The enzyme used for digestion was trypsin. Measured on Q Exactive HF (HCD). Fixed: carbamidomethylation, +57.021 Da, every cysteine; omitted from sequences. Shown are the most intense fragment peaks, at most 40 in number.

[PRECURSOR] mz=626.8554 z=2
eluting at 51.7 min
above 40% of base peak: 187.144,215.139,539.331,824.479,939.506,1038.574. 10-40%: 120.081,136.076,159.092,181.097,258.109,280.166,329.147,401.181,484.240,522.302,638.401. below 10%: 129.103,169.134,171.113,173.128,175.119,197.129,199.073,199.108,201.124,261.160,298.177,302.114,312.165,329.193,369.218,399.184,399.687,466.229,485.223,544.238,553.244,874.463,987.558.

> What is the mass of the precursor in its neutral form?
1251.696 Da; that is (m/z − 1.00728) times 2.

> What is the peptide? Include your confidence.
TLVDWVPIGPR (99%)

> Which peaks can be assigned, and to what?
- imm(W), 159.092
- int. IG, 171.113
- y1, 175.119
- a2, 187.144
- b2-H2O, 197.129
- b2, 215.139
- int. DW, 302.114
- y3-NH3, 312.165
- y3, 329.193
- int. VDW, 401.181
- y5-NH3, 522.302
- y5, 539.331
- y6, 638.401
- y7, 824.479
- y8, 939.506
- y9, 1038.574

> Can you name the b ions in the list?
b2.

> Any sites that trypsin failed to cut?
Zero.

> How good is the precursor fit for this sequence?
The theoretical m/z is 626.8561, which gives an error of -1.0 ppm.